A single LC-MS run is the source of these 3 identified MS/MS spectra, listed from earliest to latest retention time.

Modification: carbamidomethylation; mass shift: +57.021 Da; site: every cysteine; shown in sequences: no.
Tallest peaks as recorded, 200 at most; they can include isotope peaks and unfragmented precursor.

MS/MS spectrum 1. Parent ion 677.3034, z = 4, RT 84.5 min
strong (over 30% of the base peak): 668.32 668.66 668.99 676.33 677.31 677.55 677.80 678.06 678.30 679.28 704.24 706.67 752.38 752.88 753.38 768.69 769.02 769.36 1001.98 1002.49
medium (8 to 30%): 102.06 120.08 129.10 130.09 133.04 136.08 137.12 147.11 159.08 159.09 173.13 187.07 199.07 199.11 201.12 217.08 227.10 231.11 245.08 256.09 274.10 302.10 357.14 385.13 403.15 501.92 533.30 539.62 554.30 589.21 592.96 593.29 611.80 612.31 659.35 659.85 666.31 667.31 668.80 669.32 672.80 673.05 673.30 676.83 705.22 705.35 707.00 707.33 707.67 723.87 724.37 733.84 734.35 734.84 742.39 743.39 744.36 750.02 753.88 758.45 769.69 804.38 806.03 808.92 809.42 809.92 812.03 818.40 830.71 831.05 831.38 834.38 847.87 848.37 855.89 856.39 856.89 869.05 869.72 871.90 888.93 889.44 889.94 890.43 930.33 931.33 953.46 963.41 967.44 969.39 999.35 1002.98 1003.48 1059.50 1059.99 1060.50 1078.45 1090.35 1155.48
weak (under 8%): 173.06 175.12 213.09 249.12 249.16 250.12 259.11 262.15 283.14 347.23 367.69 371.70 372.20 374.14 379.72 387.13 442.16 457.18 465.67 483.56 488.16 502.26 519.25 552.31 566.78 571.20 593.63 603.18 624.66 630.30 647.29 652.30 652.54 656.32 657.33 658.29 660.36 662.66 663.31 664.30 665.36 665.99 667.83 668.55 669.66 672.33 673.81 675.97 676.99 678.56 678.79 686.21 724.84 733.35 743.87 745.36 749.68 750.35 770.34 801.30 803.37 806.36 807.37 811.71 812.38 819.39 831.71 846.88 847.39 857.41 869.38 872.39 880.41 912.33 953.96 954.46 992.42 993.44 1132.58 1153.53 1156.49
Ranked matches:
#1 TDGEGEDPECLGEGKMENPKGESLK	almost certain
Protein: Immunity-related GTPase family Q protein (IRGQ, Q8WZA9)
Fragment annotation: 677.80 precursor^4 iso2, 677.55 precursor^4 iso1, 677.31 precursor^4, 668.32 y(18)^3, 752.38 y(14)^2, 668.66 y(18)^3 iso1, 752.88 y(14)^2 iso1, 769.02 y(21)^3 iso1, 668.99 y(18)^3 iso2, 678.06 precursor^4 iso3, 704.24 b(7), 769.36 y(21)^3 iso2, 1002.49 y(18)^2 iso1, 706.67 y(19)^3, 768.69 y(21)^3, 1001.98 y(18)^2, 753.38 y(14)^2 iso2, 129.10 y(1)-18, 669.32 y(18)^3 iso3, 808.92 y(15)^2, 707.00 y(19)^3 iso1, 888.93 y(16)^2, 809.42 y(15)^2 iso1, 889.44 y(16)^2 iso1, 659.35 y(12)^2, 930.33 b(9), 707.33 y(19)^3 iso2, 173.13 int(SL-28), 133.04 C(cam) immonium, 187.07 int(GE), 1002.98 y(18)^2 iso2, 217.08 b(2), 147.11 y(1), 102.06 E immonium, 889.94 y(16)^2 iso2, 769.69 y(21)^3 iso3, 302.10 int(DGE), 831.05 y(23)^3 iso1, 227.10 int(PE), 659.85 y(12)^2 iso1, 1003.48 y(18)^2 iso3, 245.08 int(ED), 673.30 precursor-17^4 iso1, 403.15 b(4), 673.05 precursor-17^4, 831.38 y(23)^3 iso2, 385.13 b(4)-18, 1059.50 y(19)^2, 707.67 y(19)^3 iso3, 274.10 b(3), 201.12 int(SL), 753.88 y(14)^2 iso3, 1090.35 b(10), 592.96 y(16)^3, 869.72 y(24)^3 iso2, 809.92 y(15)^2 iso2, 890.43 y(16)^2 iso3, 593.29 y(16)^3 iso1, 1060.50 y(19)^2 iso2, 533.30 y(5), 830.71 y(23)^3, 199.07 b(2)-18, 1078.45 b(20)-18^2, 750.02 y(20)^3 iso1, 931.33 b(9) iso1, 130.09 y(1)-17, 672.80 precursor-18^4, 953.46 y(17)^2, 501.92 y(14)^3, 869.05 y(24)^3, 1059.99 y(19)^2 iso1, 723.87 y(13)^2, 199.11 int(PE-28), 812.03 y(22)^3 iso1, 159.08 int(GE-28), 539.62 y(15)^3, 256.09 b(3)-18, 589.21 b(6), 660.36 y(12)^2 iso2, 1132.58 y(10), 502.26 y(14)^3 iso1, 912.33 b(9)-18, 566.78 y(10)^2, 953.96 y(17)^2 iso1, 750.35 y(20)^3 iso2, 954.46 y(17)^2 iso2, 347.23 y(3), 880.41 y(16)-17^2, 869.38 y(24)^3 iso1, 173.06 int(DG), 811.71 y(22)^3, 213.09 int(DP), 749.68 y(20)^3, 593.63 y(16)^3 iso2, 387.13 int(PEC), 442.16 b(5)-18, 379.72 y(7)^2, 571.20 b(6)-18, 743.87 y(14)-17^2, 831.71 y(23)^3 iso3

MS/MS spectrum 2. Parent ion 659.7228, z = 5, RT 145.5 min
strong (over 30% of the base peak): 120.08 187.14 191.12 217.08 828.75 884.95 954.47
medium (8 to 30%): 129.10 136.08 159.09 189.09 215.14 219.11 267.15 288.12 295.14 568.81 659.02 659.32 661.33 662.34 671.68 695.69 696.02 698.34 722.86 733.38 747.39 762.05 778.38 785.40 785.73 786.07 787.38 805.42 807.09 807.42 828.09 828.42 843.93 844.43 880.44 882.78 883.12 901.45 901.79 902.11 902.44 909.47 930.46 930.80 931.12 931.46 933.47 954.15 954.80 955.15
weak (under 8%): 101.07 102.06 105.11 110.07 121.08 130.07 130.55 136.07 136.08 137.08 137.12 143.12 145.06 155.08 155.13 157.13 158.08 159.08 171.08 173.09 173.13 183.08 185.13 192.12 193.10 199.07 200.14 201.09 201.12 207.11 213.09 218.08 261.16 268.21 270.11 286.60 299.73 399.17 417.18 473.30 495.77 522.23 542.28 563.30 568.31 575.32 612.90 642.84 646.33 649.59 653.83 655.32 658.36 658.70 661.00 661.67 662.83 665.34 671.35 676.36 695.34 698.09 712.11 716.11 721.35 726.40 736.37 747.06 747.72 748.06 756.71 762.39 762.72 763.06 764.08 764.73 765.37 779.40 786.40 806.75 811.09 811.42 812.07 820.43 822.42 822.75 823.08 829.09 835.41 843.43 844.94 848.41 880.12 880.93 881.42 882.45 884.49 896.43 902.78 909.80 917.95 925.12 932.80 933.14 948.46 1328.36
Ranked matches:
#1 FASEASGYQDNIARLEEEIRHLKDEM[Oxidation]AR	highly likely
Protein: Desmin (DES, P17661)
Fragment annotation: 120.08 F immonium, 191.12 a(2), 828.75 y(20)^3 iso2, 219.11 b(2), 785.40 y(19)^3, 136.08 Y immonium, 954.15 y(24)^3, 901.79 y(22)^3 iso1, 930.80 y(23)^3 iso1, 785.73 y(19)^3 iso1, 828.42 y(20)^3 iso1, 902.11 y(22)^3 iso2, 786.07 y(19)^3 iso2, 828.09 y(20)^3, 930.46 y(23)^3, 901.45 y(22)^3, 902.44 y(22)^3 iso3, 288.12 int(ASE), 747.39 y(18)^3 iso1, 121.08 F immonium iso1, 102.06 E immonium, 747.06 y(18)^3, 786.40 y(19)^3 iso3, 829.09 y(20)^3 iso3, 110.07 H immonium, 642.84 y(10)^2, 925.12 b(24)^3, 270.11 int(ASE-18), 522.23 y(4), 101.07 Q immonium, 671.35 y(16)^3, 417.18 b(4)-18, 882.45 y(21)^3, 765.37 y(6), 192.12 a(2) iso1, 747.72 y(18)^3 iso2, 137.08 Y immonium iso1

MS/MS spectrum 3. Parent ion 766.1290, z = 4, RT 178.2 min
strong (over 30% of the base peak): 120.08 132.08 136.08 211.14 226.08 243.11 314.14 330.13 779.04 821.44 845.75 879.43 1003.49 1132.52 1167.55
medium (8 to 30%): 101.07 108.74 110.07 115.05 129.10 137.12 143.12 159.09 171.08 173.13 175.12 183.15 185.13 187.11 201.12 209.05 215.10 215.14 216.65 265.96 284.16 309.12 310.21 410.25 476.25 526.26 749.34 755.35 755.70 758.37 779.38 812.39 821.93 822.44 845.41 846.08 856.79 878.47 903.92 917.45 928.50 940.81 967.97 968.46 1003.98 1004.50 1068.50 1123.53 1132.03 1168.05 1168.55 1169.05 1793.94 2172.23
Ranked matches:
#1 NQALTSLAQEAQALKDEMDELRQSSER	highly likely
Protein: Protein Hook homolog 2 (HOOK2, Q96ED9)
Fragment annotation: 243.11 b(2), 314.14 b(3), 226.08 b(2)-17, 1167.55 y(20)^2, 845.75 y(22)^3 iso1, 1003.49 y(17)^2, 1003.98 y(17)^2 iso1, 1168.05 y(20)^2 iso1, 967.97 y(16)^2, 845.41 y(22)^3, 1169.05 y(20)^2 iso3, 1132.03 y(19)^2, 1168.55 y(20)^2 iso2, 1123.53 y(19)-17^2, 846.08 y(22)^3 iso2, 903.92 y(15)^2, 101.07 Q immonium, 175.12 y(1)

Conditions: The biological material was derived from Homo sapiens. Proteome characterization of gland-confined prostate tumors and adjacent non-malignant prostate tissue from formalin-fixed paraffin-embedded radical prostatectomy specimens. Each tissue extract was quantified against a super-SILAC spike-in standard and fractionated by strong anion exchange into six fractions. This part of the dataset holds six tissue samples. The digest was prepared with trypsin. Fragmentation technique: HCD.